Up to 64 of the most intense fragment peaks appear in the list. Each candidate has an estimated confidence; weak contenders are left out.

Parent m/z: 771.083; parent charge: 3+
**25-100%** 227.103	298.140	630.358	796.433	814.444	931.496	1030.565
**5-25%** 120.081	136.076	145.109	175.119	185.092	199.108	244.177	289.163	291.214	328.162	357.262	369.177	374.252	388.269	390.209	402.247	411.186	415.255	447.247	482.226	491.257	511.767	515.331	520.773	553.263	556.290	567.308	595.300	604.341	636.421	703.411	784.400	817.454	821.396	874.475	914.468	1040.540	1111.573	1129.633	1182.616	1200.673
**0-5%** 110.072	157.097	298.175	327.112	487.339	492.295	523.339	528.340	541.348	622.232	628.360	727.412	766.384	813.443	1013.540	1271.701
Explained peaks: [(175.119, "y1"), (390.209, "y3"), (491.257, "y4"), (604.341, "y5"), (703.411, "y6"), (817.454, "y7"), (874.475, "y8"), (931.496, "y9"), (1030.565, "y10"), (1129.633, "y11"), (1200.673, "y12"), (1271.701, "y13"), (289.163, "b2"), (402.247, "b3"), (515.331, "b4"), (630.358, "b5"), (727.412, "b6"), (814.444, "b7"), (1040.540, "b9"), (1111.573, "b10"), (1182.616, "b11"), (914.468, "y9-NH3"), (1013.540, "y10-NH3"), (796.433, "b7-H2O"), (374.252, "a3"), (487.339, "a4"), (157.097, "int VG"), (185.092, "int PS"), (199.108, "int PE-CO"), (227.103, "int PE"), (298.140, "int PEA"), (328.162, "int VGGN"), (369.177, "int PEAA"), (411.186, "int PSPE"), (482.226, "int PSPEA"), (553.263, "int PSPEAA"), (145.109, "tag ion")]
Rank 1: [iTRAQ4plex]-GSILDPSPEAAVVGGNVLTSQR
Estimated probability: 0.99
Modifications: an iTRAQ 4-plex tag on the N-terminus; Molecular formula: C96[13C]3H167N28[15N]O34; Calculated monoisotopic mass: 2310.2301 Da; Bonds covered: 18 of 21; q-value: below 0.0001; Source protein: 5-oxoprolinase (Oplah, Q8K010); Organism: Mus musculus; Measured neutral mass: 2310.227 Da

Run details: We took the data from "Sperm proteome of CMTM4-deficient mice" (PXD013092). Sample: Mus musculus. Sample conditions: material: sperm; itraq mix: Cmtm4 knockout and wild type. Protease for the digest: trypsin. Instrument | Q Exactive.